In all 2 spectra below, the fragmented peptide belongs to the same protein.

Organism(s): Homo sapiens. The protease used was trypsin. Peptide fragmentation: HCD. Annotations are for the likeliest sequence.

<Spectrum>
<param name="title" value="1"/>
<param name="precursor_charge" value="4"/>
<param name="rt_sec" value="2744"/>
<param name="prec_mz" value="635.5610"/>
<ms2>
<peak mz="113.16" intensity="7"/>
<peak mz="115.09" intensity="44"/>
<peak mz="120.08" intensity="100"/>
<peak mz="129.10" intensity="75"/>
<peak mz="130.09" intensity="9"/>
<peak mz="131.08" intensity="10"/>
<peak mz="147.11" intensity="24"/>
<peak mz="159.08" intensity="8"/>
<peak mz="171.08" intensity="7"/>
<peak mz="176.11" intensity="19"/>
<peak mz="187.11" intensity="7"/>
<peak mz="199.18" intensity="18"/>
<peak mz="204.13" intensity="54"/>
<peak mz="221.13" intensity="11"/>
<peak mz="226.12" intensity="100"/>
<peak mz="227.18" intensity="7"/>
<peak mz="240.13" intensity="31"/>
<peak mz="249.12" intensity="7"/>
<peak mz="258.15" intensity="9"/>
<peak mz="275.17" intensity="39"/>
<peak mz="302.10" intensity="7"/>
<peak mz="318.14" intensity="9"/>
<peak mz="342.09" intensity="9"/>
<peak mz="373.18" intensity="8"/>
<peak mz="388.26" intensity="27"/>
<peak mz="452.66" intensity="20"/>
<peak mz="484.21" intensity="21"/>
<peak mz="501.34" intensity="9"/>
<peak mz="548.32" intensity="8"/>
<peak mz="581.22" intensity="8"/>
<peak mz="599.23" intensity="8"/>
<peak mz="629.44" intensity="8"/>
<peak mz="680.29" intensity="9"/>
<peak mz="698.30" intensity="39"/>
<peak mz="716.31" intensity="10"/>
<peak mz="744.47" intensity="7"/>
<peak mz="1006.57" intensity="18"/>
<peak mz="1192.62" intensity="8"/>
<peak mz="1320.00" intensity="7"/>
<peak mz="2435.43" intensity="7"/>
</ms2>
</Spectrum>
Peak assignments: 147.11 y(1) | 204.13 y(2) | 275.17 y(3) | 388.26 y(4) | 501.34 y(5) | 629.44 y(6) | 744.47 y(7) | 1006.57 y(9) | 1192.62 y(11) | 258.15 b(2) | 716.31 b(6) | 680.29 b(18)^3+ | 129.10 y(1)-18 | 130.09 y(1)-17 | 187.11 y(2)-17 | 240.13 b(2)-18 | 484.21 b(4)-18 | 599.23 b(5)-18 | 698.30 b(6)-18 | 131.08 int SA-28 | 159.08 int SA | 199.18 int LL-28 | 221.13 int FT-28 | 226.12 int PQ | 227.18 int LL | 249.12 int FT | 302.10 int GEN(deam) | 120.08 immonium F
Plausible peptides: {"EKEDDVPQFTSAGEN(deam)FDKLLAGK": "very high"}

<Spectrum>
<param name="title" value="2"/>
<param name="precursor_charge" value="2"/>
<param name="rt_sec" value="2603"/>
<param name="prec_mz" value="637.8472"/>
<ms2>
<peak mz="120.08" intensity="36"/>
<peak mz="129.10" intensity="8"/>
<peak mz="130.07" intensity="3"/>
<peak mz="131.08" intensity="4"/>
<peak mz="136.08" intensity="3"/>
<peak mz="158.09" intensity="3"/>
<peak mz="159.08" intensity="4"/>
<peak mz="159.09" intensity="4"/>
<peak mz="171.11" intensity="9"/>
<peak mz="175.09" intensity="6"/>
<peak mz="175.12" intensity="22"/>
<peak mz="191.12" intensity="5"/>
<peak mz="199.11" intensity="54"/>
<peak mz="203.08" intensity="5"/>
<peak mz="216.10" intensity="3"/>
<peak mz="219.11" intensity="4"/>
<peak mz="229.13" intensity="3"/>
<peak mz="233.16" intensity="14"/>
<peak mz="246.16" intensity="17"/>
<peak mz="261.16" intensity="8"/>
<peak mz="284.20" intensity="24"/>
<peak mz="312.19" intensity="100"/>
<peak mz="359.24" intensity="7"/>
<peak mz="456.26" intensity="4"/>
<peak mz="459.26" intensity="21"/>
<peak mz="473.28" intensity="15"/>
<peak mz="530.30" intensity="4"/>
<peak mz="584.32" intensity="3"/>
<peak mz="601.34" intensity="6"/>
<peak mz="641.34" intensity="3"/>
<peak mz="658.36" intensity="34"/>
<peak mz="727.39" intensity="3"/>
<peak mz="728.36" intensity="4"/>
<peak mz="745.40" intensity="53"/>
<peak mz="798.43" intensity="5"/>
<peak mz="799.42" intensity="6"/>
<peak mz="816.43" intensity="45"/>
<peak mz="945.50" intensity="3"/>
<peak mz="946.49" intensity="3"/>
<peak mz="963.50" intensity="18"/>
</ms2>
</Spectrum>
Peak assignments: 175.12 y(1) | 246.16 y(2) | 359.24 y(3) | 473.28 y(4) | 601.34 y(5) | 658.36 y(6) | 745.40 y(7) | 816.43 y(8) | 963.50 y(9) | 199.11 b(2) | 312.19 b(3) | 459.26 b(4) | 530.30 b(5) | 158.09 y(1)-17 | 229.13 y(2)-17 | 456.26 y(4)-17 | 584.32 y(5)-17 | 641.34 y(6)-17 | 727.39 y(7)-18 | 728.36 y(7)-17 | 798.43 y(8)-18 | 945.50 y(9)-18 | 171.11 a(2) | 284.20 a(3) | 131.08 int AS-28 | 159.08 int AS | 191.12 int FA-28 | 216.10 int ASG | 219.11 int FA | 233.16 int LF-28 | 261.16 int LF | 120.08 immonium F
Plausible peptides: {"(ac)-GVLFASGQNLAR": "very high"}

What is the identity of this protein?
Cytosol aminopeptidase (LAP3, P28838).

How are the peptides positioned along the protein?
EKEDDVPQFTSAGENFDKLLAGK (44-66), GVLFASGQNLAR (189-200).

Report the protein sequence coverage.
35/519 residues (7%).